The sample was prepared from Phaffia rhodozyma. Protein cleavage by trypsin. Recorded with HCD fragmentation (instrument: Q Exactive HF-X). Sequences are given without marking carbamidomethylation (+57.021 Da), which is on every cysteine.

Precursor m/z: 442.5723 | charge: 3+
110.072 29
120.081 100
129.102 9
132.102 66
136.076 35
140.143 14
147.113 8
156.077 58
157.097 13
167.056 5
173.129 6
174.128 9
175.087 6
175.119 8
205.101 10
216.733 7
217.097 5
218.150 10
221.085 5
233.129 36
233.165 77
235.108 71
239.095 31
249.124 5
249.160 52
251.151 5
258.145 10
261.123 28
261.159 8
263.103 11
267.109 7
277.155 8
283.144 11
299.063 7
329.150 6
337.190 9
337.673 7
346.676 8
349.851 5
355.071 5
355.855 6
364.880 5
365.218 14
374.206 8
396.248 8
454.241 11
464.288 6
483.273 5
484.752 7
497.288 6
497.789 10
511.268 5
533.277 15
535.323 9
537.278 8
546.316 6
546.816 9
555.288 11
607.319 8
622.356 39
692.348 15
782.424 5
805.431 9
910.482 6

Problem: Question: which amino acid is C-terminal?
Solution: It is histidine (H).

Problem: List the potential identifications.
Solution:
* FIPYLHTGLQH (99%)

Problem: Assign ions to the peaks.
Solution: 156.08: y1, 454.24: y4, 555.29: y5, 692.35: y6, 346.68: y6++, 805.43: y7, 484.75: y8++, 533.28: y9++, 355.86: y9+++, 261.16: b2, 267.11: y2-NH3, 537.28: y5-H2O, 337.67: y6-H2O++, 233.17: a2, 374.21: int. IPY, 511.27: int. PYLH, 110.07: immonium H, 120.08: immonium F, 136.08: immonium Y